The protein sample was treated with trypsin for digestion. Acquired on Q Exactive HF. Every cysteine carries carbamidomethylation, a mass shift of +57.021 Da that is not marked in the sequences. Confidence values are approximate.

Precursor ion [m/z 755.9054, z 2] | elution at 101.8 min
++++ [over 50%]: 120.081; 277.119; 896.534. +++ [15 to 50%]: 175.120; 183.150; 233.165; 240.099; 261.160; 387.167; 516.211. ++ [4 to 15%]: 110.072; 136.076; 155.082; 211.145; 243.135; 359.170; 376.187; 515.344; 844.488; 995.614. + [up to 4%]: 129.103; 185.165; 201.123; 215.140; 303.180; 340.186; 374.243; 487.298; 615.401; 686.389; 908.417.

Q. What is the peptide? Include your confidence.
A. [Gln->pyro-Glu]-QQFEVPIQAAIGAR (firm, 99%)

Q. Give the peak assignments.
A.
* 120.081 = imm(F)
* 175.120 = y1
* 183.150 = int(PI-28)
* 211.145 = int(PI)
* 240.099 = b2
* 277.119 = int(FE)
* 303.180 = y3
* 359.170 = a3
* 376.187 = int(FEV)
* 387.167 = b3
* 487.298 = y5
* 516.211 = b4
* 686.389 = y7
* 896.534 = y9
* 995.614 = y10